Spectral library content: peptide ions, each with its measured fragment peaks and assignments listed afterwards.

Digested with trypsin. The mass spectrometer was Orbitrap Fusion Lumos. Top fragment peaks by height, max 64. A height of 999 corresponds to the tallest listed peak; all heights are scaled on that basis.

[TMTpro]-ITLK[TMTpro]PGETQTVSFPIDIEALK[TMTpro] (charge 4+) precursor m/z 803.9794
120.08=107 (immonium F)
183.15=86 (int. PI-CO)
201.12=52 (int. TV)
211.14=39 (int. PI)
226.81=33
226.83=42
229.12=28 (int. ID)
232.18=24
233.18=39
243.13=32 (int. IE)
270.14=25
282.70=23 (y2 2+)
305.21=49 (tag ion)
326.17=444 (int. PID)
358.16=31 (int. DIE)
388.29=39
411.26=55
418.30=82 (b1)
439.25=54 (int. PIDI)
450.32=45
451.32=832 (y1)
473.24=49 (int. FPID)
495.22=19
532.37=76
532.87=999 (b4 2+)
554.00=61
560.00=105
564.40=481 (y2)
568.30=84 (int. PIDIE)
596.26=58
609.91=26 (b6 2+)
610.03=36
610.36=50
616.03=26
632.43=40 (b3)
635.44=402 (y3)
639.33=35 (int. PIDIEA)
674.43=202 (b7 2+)
705.09=32
724.95=149 (b8 2+)
746.47=44 (y4-H2O)
764.48=273 (y4)
774.98=35
782.36=39
788.98=274 (b9 2+)
830.50=217 (b10-H2O 2+)
839.50=301 (b10 2+)
877.56=64 (y5)
880.03=140 (b11-H2O 2+)
889.04=334 (b11 2+)
923.55=502 (b12-H2O 2+)
932.55=411 (b12 2+)
992.09=86
992.59=174 (y6)
997.08=379 (b13-H2O 2+)
1006.08=145 (b13 2+)
1057.13=45
1064.73=123 (b4)
1105.67=19 (y7)
1111.66=27
1123.73=28
1168.67=92 (b16 2+)
1202.73=88 (y8)
2981.49=21
P(correct): 0.99

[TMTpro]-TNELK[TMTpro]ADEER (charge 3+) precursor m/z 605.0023
175.12=160 (y1)
211.02=35
217.62=32
226.81=260
226.83=204
232.18=64
243.42=40
245.06=33
249.10=56
269.04=32
304.16=181 (y2)
305.21=51 (tag ion)
347.34=31
364.12=36
406.26=37 (b1)
433.20=244 (y3)
451.32=87
474.18=31
538.26=38
552.37=47
582.83=57 (y7 2+)
583.87=35
597.87=91 (b5 2+)
599.00=39 (precursor-H2O 3+)
649.35=94 (b3)
690.90=148 (b7 2+)
704.38=38 (y9 2+)
745.47=43
755.41=65 (b8 2+)
762.43=48 (b4)
790.91=45
791.41=65
797.42=32
817.93=71
818.42=158
819.94=49 (b9 2+)
826.43=407
826.93=999
828.93=202
841.43=58
935.61=30
943.50=54
1221.66=38
1331.81=35
1421.69=65
1475.70=61
1477.69=43
1490.72=155
1492.72=319
1494.73=163
1500.74=109
1521.72=67
P(correct): 0.99